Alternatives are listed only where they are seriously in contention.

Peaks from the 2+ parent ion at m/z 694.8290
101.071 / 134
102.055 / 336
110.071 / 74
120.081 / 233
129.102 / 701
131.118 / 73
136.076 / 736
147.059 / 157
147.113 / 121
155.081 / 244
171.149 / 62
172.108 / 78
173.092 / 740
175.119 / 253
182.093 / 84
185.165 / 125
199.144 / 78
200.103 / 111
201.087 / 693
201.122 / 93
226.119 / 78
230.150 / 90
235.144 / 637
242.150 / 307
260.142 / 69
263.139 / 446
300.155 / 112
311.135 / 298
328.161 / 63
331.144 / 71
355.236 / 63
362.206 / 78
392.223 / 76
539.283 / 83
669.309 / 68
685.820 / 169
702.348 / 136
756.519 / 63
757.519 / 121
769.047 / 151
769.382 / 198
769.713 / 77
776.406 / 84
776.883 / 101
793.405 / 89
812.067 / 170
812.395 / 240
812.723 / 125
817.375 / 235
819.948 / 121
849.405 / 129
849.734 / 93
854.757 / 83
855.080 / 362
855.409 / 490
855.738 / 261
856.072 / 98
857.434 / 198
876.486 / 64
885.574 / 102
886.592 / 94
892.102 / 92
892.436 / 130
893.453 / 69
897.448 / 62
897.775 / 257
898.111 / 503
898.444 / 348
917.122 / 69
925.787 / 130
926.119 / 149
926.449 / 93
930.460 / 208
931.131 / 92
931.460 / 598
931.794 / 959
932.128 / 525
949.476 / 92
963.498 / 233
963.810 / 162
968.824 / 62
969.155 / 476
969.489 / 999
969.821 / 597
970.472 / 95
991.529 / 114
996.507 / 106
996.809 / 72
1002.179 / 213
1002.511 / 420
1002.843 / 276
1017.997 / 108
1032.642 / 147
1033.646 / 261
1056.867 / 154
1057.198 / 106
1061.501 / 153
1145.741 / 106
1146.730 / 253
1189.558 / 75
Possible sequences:
- QAQMLDYFSSAK | probable, 90%
Modified residues: none | Precursor mass error: -0.5 ppm | Cleavages seen: 7 of 11 | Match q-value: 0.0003 | Protein match: Replication restart protein PriA (priA, B2ULA1) | Neutral mass: 1387.643 Da | Residues whose order the peaks leave open: Q1-A2, F8-A11
Fragment ions: 101.071 [a1], 120.081 [immonium F], 129.102 [y1-H2O], 136.076 [immonium Y], 147.113 [y1], 172.108 [a2], 182.093 [b2-H2O], 200.103 [b2], 201.122 [y2-NH3], 311.135 [b3-NH3], 328.161 [b3], 539.283 [y5], 669.309 [b6-H2O], 685.820 [precursor-H2O^2], 702.348 [y6], 817.375 [y7], 930.460 [y8], 1061.501 [y9], 1189.558 [y10]

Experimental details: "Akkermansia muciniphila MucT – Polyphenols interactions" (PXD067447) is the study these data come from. Sample source (organism): Akkermansia muciniphila ATCC BAA-835. Digestion of the proteins employed trypsin. Data were collected with HCD fragmentation on Orbitrap Exploris 480.